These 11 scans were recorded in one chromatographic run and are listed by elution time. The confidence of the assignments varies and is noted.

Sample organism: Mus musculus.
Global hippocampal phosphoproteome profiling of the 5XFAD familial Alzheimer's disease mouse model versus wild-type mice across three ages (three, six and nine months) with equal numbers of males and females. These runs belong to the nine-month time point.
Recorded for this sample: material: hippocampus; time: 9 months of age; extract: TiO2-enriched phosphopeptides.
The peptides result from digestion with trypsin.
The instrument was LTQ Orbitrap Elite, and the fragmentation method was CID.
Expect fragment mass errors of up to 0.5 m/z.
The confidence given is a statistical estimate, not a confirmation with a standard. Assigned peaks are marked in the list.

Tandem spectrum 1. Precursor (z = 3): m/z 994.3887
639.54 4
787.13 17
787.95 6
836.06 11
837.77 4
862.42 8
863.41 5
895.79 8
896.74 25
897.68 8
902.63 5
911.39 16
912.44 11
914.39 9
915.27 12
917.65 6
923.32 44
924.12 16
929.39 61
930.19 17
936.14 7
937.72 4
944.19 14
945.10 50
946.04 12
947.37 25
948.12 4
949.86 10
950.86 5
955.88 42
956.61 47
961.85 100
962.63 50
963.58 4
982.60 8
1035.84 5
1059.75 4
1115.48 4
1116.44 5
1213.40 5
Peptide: none found
Neutral mass: 2980.144 Da

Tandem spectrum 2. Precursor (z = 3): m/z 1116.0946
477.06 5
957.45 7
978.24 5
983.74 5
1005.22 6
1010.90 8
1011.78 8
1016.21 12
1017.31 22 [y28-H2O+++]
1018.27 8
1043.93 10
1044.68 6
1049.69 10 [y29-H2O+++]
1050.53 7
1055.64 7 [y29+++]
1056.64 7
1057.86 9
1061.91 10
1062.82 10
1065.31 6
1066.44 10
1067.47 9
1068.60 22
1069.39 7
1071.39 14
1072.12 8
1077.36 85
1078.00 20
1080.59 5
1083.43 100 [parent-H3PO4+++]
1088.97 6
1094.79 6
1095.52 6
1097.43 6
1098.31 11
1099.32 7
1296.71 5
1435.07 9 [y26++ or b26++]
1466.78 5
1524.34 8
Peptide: T(ph)PTPLM(ox)ANDSTETSEAGEEEEDHEGDSENK as its M+1 isotope (0.10); else TPTPLM(ox)ANDSTETS(ph)EAGEEEEDHEGDSENK as its M+1 isotope (0.10); else TPTPLM(ox)ANDS(ph)TETSEAGEEEEDHEGDSENK as its M+1 isotope (0.10); else TPTPLM(ox)ANDSTETSEAGEEEEDHEGDS(ph)ENK as its M+1 isotope (0.05)
Localization is not certain.
Neutral mass: 3345.262 Da (M+1 peak)

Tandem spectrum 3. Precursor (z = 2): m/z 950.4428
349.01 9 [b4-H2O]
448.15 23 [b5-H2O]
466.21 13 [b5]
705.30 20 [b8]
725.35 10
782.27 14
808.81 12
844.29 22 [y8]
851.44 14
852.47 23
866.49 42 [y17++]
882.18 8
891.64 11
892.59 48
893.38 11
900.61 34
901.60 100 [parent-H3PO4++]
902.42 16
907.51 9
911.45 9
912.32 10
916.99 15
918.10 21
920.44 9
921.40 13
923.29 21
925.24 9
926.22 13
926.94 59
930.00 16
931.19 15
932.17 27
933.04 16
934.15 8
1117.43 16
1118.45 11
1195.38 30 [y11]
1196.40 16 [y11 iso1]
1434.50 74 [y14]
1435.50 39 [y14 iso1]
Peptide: PAPTVPAAPSS(ph)PDATSEPK (0.55); else PAPTVPAAPS(ph)SPDATSEPK (0.30)
Localization is not certain.
Source protein: Cell cycle exit and neuronal differentiation protein 1 (Cend1, Q9JKC6) | Neutral mass: 1898.871 Da

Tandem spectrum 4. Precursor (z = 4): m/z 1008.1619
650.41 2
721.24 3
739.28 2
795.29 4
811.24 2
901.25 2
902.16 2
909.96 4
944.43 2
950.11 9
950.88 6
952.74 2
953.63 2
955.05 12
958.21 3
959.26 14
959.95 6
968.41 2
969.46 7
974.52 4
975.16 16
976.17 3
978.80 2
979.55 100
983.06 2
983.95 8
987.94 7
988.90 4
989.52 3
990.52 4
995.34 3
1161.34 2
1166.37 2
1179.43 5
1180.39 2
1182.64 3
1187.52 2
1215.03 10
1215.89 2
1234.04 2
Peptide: no reliable match
Neutral mass: 4028.618 Da

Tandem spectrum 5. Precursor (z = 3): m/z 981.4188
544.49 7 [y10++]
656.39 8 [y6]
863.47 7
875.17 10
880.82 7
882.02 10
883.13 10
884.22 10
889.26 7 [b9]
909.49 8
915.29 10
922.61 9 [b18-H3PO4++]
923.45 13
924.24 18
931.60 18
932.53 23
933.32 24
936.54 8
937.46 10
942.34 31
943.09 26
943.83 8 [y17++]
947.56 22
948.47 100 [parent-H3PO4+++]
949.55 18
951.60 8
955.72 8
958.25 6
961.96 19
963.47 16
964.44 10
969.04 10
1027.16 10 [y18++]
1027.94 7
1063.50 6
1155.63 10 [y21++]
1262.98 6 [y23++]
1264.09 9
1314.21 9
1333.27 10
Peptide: SEVTSQSGLS(ph)NS(ph)SDSLDSSTRPPSVTR as its M+1 isotope (0.05); else SEVTSQSGLS(ph)NSS(ph)DSLDSSTRPPSVTR as its M+1 isotope (0.05); else SEVTSQSGLS(ph)NSSDS(ph)LDSSTRPPSVTR as its M+1 isotope (0.05); else SEVTSQSGLSNSS(ph)DS(ph)LDSSTRPPSVTR as its M+1 isotope (0.05)
Localization is not certain.
Neutral mass: 2941.235 Da (M+1 peak)

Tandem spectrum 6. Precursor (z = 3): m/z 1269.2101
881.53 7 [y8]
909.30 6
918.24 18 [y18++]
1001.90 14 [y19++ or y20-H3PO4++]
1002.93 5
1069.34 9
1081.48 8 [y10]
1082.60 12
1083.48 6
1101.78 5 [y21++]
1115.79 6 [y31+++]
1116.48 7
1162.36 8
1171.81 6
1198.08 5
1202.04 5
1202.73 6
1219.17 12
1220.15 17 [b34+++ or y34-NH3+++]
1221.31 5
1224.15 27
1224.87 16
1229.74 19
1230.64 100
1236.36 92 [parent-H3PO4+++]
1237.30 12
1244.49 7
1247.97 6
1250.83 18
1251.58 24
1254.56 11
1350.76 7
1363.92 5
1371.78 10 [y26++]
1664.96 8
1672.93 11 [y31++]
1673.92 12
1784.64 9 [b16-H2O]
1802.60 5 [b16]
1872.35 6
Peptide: ETTQPETC(cam)DGHGC(cam)ETVS(ph)PSNSATPVSLGVQSPEHK as its M+2 isotope (0.35); else ETTQPETC(cam)DGHGC(cam)ETVSPSNSAT(ph)PVSLGVQSPEHK as its M+2 isotope (0.05)
Localization is not certain.
Neutral mass: 3804.608 Da (M+2 peak)

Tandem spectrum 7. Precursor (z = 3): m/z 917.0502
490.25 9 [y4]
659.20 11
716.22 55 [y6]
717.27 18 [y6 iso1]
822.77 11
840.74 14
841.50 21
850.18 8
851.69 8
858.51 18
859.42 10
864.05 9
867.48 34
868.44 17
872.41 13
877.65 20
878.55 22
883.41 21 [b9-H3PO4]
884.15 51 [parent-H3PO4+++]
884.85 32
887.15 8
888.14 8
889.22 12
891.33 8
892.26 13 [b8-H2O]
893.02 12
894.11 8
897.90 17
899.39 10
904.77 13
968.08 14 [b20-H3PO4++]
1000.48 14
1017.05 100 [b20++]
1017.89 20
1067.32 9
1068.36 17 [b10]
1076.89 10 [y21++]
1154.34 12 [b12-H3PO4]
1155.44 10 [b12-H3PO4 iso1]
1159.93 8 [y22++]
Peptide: DGEQS(ph)PSEASPSAQAGPENIPEPMSR as its M+1 isotope (0.75); else DGEQSPS(ph)EASPSAQAGPENIPEPMSR as its M+1 isotope (0.10)
Localization is not certain.
Source protein: Trafficking protein particle complex subunit 12 (Trappc12, Q8K2L8) | Neutral mass: 2748.129 Da (M+1 peak)

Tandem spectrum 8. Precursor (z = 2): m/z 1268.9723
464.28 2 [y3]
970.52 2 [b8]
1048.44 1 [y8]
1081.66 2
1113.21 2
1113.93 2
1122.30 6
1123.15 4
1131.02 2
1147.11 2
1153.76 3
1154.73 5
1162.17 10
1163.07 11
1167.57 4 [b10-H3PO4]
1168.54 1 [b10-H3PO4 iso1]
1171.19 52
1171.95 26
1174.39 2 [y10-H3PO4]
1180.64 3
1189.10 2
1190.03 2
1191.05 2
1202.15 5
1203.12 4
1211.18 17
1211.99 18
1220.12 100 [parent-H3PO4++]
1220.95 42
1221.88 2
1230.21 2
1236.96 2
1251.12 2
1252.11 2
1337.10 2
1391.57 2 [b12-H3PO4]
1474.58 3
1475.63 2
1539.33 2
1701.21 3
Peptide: IAELEEERS(ph)QGS(ph)TS(ph)NSDWMK (0.30); else IAELEEERS(ph)QGS(ph)TSNS(ph)DWMK (0.30); else IAELEEERS(ph)QGS(ph)T(ph)SNSDWMK (0.15)
Localization is not certain.
Neutral mass: 2535.930 Da

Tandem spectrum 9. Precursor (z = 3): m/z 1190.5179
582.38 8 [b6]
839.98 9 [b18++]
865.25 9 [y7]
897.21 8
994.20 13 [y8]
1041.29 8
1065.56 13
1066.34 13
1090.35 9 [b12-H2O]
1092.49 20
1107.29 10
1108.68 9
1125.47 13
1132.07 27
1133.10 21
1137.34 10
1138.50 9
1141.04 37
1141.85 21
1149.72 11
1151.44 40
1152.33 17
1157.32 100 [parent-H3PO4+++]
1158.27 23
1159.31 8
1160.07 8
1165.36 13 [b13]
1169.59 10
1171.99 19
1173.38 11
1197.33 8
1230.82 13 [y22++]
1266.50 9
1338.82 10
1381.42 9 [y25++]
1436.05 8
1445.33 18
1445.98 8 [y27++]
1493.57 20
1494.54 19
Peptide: KLGGLLPAGGEN(deam)GPEATDVS(ph)DEDEAAEM(ox)EDEAVR as its M+1 isotope (0.40); else KLGGLLPAGGENGPEATDVS(ph)DEDEAAEM(ox)EDEAVR as its M+2 isotope (0.35); else KLGGLLPAGGENGPEAT(ph)DVSDEDEAAEM(ox)EDEAVR as its M+2 isotope (0.10)
Source protein: 1-phosphatidylinositol 4,5-bisphosphate phosphodiesterase delta-1 (Plcd1, Q8R3B1) | Neutral mass: 3568.532 Da (M+1 peak)

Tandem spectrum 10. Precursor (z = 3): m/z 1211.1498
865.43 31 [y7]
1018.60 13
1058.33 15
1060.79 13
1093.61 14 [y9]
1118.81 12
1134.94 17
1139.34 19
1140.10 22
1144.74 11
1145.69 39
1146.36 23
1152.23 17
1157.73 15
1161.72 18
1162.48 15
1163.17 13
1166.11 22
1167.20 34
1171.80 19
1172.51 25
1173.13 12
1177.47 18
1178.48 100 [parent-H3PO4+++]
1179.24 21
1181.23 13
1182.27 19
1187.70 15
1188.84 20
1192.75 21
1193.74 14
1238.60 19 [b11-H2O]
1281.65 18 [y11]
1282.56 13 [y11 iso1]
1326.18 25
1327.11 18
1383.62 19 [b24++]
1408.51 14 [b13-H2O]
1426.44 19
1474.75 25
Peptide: EQTGQM(ox)ADHLEGLS(ph)S(ph)DDEETSTDITNFNLEK as its M+1 isotope (0.15); else EQT(ph)GQM(ox)ADHLEGLSS(ph)DDEETSTDITNFNLEK as its M+1 isotope (0.05); else EQT(ph)GQM(ox)ADHLEGLS(ph)SDDEETSTDITNFNLEK as its M+1 isotope (0.05)
Localization is not certain.
Neutral mass: 3630.428 Da (M+1 peak)

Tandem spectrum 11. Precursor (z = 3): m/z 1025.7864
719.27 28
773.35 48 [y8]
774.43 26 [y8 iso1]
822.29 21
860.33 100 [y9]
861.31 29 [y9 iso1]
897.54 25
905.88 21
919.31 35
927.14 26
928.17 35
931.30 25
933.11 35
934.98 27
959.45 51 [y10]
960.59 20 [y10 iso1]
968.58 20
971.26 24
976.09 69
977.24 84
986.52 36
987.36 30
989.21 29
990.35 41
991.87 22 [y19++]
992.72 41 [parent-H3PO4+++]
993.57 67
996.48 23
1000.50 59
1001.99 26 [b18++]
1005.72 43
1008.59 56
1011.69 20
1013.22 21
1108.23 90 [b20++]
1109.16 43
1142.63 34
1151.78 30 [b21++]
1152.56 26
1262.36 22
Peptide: IYIDSPTNTSIS(ph)AASFS(ph)SLVSPQGGDGSR as its M+1 isotope (0.10); else IYIDSPTNTSIS(ph)AAS(ph)FSSLVSPQGGDGSR as its M+1 isotope (0.10); else IYIDSPTNTSISAAS(ph)FS(ph)SLVSPQGGDGSR as its M+1 isotope (0.10); else IYIDSPTNTSIS(ph)AASFSS(ph)LVSPQGGDGSR as its M+1 isotope (0.05)
Localization is not certain.
Neutral mass: 3074.337 Da (M+1 peak)